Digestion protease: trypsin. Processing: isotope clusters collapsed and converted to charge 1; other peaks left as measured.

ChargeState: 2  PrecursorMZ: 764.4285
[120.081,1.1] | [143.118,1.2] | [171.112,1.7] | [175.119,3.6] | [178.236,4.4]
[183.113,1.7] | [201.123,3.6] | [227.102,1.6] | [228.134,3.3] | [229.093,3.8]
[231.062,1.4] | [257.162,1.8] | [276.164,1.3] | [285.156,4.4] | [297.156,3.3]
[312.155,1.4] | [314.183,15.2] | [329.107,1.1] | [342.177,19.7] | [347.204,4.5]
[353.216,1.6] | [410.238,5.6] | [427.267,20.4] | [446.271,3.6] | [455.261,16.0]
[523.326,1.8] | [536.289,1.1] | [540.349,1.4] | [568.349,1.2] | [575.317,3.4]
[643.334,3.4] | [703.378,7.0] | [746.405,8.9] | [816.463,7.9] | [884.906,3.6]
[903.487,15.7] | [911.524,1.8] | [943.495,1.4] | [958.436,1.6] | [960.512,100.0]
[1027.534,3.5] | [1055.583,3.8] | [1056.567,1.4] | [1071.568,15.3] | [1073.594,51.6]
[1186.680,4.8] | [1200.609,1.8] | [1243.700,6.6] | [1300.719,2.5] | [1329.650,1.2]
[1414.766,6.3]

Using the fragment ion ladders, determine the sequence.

Precursor at m/z 764.4285 and 2+, hence neutral mass 1526.842 Da.

The y-ion series, read from the C-terminus, with a start of 19.018 (water plus a proton):
y1 175.119: +156.101 = R
y2 276.164: +101.045 = T
y3 347.204: +71.040 = A
y4 446.271: +99.067 = V
y5 575.317: +129.046 = E
y6 703.378: +128.061 = Q
y7 816.463: +113.085 = L/I
y8 903.487: +87.024 = S
y9 960.512: +57.025 = G
y10 1073.594: +113.082 = L/I
y11 1186.680: +113.086 = L/I
y12 1243.700: +57.020 = G
y13 1300.719: +57.019 = G
y 1414.766: +114.047 = a gap consistent with N, or G + G
Step from the last y ion to MH+: 113.08 = L/I

b-ion series, N-terminus onward, starting at 1.007 (a proton):
b2 171.112: +170.105 = perhaps A + V, or G + L/I (order unknown)
b3 228.134: +57.022 = G
b4 285.156: +57.022 = G
b5 342.177: +57.021 = G
b6 455.261: +113.084 = L/I
b7 568.349: +113.088 = L/I

The complement of y 1414.766 lies 57.02 from b 171.112: G

The peptide comes out as IGGGGLIGSLQEVATR, calculated mass 1526.842 Da. The ladders do not distinguish L from I.

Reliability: 99%
Matched peaks:
143.12 a2
171.11 b2
175.12 y1
183.11 int SL-H2O
201.12 int SL
228.13 b3
229.09 int GGGG
257.16 a4
276.16 y2
285.16 b4
314.18 a5
342.18 b5
347.20 y3
427.27 a6
446.27 y4
455.26 b6
540.35 a7
568.35 b7
575.32 y5
703.38 y6
816.46 y7
903.49 y8
960.51 y9
1055.58 y10-H2O
1056.57 y10-NH3
1073.59 y10
1186.68 y11
1243.70 y12
1300.72 y13
1414.77 y15